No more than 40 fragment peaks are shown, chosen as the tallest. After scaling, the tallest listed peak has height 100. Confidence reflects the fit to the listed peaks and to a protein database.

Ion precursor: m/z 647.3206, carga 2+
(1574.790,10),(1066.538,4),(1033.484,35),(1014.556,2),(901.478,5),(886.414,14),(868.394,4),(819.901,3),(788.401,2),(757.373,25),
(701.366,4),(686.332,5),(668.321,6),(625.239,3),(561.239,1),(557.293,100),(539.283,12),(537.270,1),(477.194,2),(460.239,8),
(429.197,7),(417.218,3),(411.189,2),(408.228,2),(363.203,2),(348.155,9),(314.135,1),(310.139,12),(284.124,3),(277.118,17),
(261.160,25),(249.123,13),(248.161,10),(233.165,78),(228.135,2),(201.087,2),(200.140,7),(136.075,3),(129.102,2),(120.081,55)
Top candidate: FIFEAEPPDTK
Estimated confidence: 99%
Molecular formula: C61H88N12O19
Monoisotopic mass: 1292.6289 Da
Precursor error: -1.7 ppm
Share of listed intensity explained: 87%
Bond coverage: 7 of 10
Protein: Histone chaperone (asf1, A0A8S8ZT78)
Protein's organism: Sordaria macrospora
Measured neutral mass: 1292.627 Da
Residues the ladder does not order: F1-I2, P8-D9, T10-K11
Fragment matches:
(1574.790,10) <unassigned>,(1066.538,4) <unassigned>,(1033.484,35) <y9>,(1014.556,2) <unassigned>,(901.478,5) <unassigned>,(886.414,14) <y8>,(868.394,4) <unassigned>,(819.901,3) <unassigned>,(788.401,2) <unassigned>,(757.373,25) <y7>,
(701.366,4) <unassigned>,(686.332,5) <y6>,(668.321,6) <y6-H2O>,(625.239,3) <unassigned>,(561.239,1) <unassigned>,(557.293,100) <y5>,(539.283,12) <y5-H2O>,(537.270,1) <b4>,(477.194,2) <int FEAE>,(460.239,8) <y4>,
(429.197,7) <unassigned>,(417.218,3) <unassigned>,(411.189,2) <int PPDT>,(408.228,2) <b3>,(363.203,2) <unassigned>,(348.155,9) <int FEA>,(314.135,1) <int PDT>,(310.139,12) <int PPD>,(284.124,3) <unassigned>,(277.118,17) <int FE>,
(261.160,25) <b2>,(249.123,13) <int FE-CO>,(248.161,10) <y2>,(233.165,78) <a2>,(228.135,2) <unassigned>,(201.087,2) <int EA>,(200.140,7) <unassigned>,(136.075,3) <unassigned>,(129.102,2) <y1-H2O>,(120.081,55) <F immonium>
Likely interfering peptide: DSVPGADM(ox)HILSGNLAGNR/3 at m/z 647.32, with y4 (417.218) | y7 (701.366) | y8 (788.401) | y9 (901.478)

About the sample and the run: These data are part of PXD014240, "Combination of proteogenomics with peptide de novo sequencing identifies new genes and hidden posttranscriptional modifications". The sample originates from Sordaria macrospora. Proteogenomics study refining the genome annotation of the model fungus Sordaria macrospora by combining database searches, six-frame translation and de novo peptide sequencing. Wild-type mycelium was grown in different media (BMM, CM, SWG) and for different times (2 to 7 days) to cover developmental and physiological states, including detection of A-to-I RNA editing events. Conditions of this sample: strain: R19027 (wild type); genotype: wild type; genome: PRJNA391581; material: mycelium; time: 7 days; medium: BMM liquid medium; method: trypsin digestion, pH 8. Enzymatic digestion was performed using trypsin.